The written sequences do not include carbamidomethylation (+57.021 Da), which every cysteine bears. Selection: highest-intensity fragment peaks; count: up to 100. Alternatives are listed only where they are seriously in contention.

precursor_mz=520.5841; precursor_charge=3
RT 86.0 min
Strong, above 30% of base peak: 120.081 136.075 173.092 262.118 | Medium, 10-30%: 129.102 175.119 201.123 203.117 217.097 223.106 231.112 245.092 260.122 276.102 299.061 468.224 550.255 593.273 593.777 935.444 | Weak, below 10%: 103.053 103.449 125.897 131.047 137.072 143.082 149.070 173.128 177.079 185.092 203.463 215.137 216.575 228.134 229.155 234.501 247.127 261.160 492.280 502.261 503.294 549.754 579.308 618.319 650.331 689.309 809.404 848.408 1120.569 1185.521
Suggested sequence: FNLSYSTEDEAKR (secure)
Modifications: none
Formula: C67H102N18O25
Matched intensity: 46%
Bonds covered: 8 of 12
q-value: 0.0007
Protein: threonine--tRNA ligase (LOC112273352, A9U0D5)
Residues: 541-553
Organism: Physcomitrium patens
Observed mass: 1558.730 Da
Labelled peaks:
120.081: imm. F
136.075: imm. Y
262.118: b2
935.444: y8
593.777: y10++ isotope
245.092: b2-NH3
201.123: int(LS)
468.224: y8++
175.119: y1
593.273: y10++
848.408: y7
618.319: y5
1185.521: y10
228.134: int(NL)
549.754: y9++
503.294: y4
173.128: int(LS-CO)

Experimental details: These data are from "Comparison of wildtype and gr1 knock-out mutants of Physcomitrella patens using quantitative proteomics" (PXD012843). Biological source: Physcomitrium patens. Sample details: material: protonema; treatment: high light; time: 1 h; mixed genotypes: wild type background (plastid roGFP2 sensor line) and gr1 knockout. Enzyme: trypsin. The spectra come from Q Exactive, and fragmentation was by HCD.